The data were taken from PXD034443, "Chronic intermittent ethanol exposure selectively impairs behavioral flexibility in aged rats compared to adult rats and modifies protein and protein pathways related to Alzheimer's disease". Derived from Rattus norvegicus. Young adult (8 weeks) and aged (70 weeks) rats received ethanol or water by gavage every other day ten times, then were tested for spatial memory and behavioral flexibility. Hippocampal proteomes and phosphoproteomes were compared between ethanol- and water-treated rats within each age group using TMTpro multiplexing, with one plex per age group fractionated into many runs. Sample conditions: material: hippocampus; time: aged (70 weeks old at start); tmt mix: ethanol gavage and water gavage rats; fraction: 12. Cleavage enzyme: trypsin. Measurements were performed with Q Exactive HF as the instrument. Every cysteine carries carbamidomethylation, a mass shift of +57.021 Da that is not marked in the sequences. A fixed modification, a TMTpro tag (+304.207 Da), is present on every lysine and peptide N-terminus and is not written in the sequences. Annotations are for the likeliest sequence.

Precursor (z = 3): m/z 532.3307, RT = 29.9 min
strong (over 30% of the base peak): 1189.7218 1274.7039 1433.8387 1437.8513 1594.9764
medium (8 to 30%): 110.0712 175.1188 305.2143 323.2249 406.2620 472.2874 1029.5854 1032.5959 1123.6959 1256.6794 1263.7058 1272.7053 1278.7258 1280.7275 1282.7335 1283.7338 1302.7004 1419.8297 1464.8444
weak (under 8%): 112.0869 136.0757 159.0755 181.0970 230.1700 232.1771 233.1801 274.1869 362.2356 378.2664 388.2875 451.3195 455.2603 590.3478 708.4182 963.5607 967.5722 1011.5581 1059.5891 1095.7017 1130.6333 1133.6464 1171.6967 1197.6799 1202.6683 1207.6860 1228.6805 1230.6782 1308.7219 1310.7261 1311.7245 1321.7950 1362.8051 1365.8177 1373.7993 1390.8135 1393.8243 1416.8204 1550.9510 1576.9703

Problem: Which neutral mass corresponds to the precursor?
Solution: 1593.970 Da, obtained as 3 × (m/z − 1.00728).

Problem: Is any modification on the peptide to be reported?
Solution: No.

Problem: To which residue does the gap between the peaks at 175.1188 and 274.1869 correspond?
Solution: gap=99.0681; residue=valine (V); residue mass=99.0684

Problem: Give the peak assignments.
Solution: [(175.1188, "y1"), (274.1869, "y2"), (472.2874, "y4"), (1189.7218, "y8"), (406.2620, "b1"), (590.3478, "b3"), (1123.6959, "b5"), (1321.7950, "b7"), (455.2603, "y4-NH3"), (378.2664, "a1"), (1095.7017, "a5"), (1594.9764, "precursor"), (112.0869, "immonium R-NH3"), (305.2143, "cleaved tag")]

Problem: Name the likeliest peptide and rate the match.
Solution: TPSTKPTVR
Reliability: 0.99

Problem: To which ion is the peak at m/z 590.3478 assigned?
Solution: m/z: 590.3478 | Ion: b3 | Description: the first 3 residues (TPS), charge 1+

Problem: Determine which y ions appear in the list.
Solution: y1, y2, y4 and y8.

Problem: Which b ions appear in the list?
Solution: b1, b3, b5 and b7.